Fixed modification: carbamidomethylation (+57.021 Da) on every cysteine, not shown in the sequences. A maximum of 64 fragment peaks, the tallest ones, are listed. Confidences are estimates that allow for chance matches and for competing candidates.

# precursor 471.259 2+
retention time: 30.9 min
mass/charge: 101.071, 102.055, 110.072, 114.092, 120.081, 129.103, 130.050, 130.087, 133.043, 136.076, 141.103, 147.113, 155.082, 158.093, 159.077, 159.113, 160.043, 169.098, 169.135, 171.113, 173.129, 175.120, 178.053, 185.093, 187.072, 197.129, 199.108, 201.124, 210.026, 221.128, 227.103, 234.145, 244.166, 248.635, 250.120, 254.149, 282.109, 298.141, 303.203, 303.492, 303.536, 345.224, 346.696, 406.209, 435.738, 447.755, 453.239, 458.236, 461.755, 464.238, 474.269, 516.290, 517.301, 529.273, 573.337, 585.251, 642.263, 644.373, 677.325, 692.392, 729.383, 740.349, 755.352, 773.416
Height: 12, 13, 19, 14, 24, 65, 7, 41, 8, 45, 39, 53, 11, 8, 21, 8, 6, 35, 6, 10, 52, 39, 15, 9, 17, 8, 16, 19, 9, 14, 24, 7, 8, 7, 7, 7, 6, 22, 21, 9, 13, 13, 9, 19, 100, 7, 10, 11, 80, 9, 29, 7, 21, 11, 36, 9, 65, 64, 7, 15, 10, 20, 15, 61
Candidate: APEAVEAVR
Confidence: 99%
Chemical formula: C40H68N12O14
Theoretical neutral mass: 940.4978 Da
Matched intensity: 33%
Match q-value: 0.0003
From protein: Methionyl-tRNA formyltransferase (fmt, A0ABT6TI61)
Protein positions: 69-77
Neutral mass: 940.503 Da
What each peak is:
175.120	y1
345.224	y3
474.269	y4
573.337	y5
644.373	y6
773.416	y7
435.738	y8++
169.098	b2
298.141	b3
158.093	y1-NH3
141.103	a2
102.055	E immonium

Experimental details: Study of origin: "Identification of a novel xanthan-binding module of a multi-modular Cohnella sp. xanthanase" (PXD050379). organism=Cohnella sp. Sample details: strain: 56 VKM B-36720; genome: JAZDQE000000000; material: culture supernatant (secretome); extract: in-gel tryptic digest. Proteins were cut into peptides with trypsin. Precursors were fragmented using HCD; instrument: Q Exactive HF.